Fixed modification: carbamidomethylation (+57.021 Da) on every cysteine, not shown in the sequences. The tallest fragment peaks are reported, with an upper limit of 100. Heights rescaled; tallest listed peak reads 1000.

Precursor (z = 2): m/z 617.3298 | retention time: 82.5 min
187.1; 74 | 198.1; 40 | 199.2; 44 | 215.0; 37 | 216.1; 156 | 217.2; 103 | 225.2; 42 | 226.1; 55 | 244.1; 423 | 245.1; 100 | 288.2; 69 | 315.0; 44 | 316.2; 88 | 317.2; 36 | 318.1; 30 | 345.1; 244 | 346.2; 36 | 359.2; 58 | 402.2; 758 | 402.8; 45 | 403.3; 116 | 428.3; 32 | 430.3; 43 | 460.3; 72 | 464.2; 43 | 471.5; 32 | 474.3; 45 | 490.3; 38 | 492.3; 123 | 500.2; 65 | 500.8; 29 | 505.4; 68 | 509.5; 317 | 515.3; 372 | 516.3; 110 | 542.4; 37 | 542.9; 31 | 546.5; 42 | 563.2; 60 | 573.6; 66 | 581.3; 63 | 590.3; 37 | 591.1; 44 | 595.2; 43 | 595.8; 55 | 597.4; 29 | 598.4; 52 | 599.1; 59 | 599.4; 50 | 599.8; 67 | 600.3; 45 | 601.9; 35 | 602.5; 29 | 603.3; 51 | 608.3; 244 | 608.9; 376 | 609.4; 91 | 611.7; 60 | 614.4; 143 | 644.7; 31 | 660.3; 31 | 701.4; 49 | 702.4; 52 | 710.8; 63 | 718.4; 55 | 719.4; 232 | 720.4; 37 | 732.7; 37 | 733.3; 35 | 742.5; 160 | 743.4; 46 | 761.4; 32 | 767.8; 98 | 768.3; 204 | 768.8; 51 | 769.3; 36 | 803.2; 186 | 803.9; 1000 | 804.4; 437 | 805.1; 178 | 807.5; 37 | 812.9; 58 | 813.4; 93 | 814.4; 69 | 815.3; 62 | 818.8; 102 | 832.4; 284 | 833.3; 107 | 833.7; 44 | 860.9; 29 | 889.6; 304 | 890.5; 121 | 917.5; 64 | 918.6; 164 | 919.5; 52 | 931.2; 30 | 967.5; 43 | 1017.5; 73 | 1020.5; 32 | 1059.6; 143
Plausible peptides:
1. SEQFQVLGGLR [99%]
Elemental formula: C54H88N16O17
Calculated monoisotopic mass: 1232.6513 Da
Matched intensity: 38%
Bonds covered: 8 of 10
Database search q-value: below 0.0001
From protein: Uncharacterized protein (AB1Y20_012366, A0AB34IR21)
Organism: Prymnesium parvum
Fragment assignments:
- 402.2: y4
- 515.3: y5
- 509.5: y9(2+)
- 889.6: y8
- 832.4: b7
- 345.1: b3
- 608.3: precursor-18(2+)
- 719.4: b6
- 742.5: y7
- 614.4: y6
- 1059.6: b10
- 492.3: b4
- 890.5: y8 M+1
- 516.3: y5 M+1
- 833.3: b7 M+1
- 288.2: y2
- 603.3: b5-17
- 701.4: b6-18
- 743.4: y7 M+1
- 474.3: b4-18
- 199.2: b2-18
- 464.2: a4
- 720.4: b6 M+1
- 597.4: y6-17

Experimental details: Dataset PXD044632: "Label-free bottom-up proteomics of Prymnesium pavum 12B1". Origin (species): Prymnesium parvum. Recorded for this sample: strain: 12B1; material: lyophilized cell pellet; extract: tryptic peptides (urea/SDS lysate). Protease: trypsin. MS instrument: Orbitrap Fusion | fragmentation: CID. Fragment masses are of low resolution, good to about 0.5 m/z.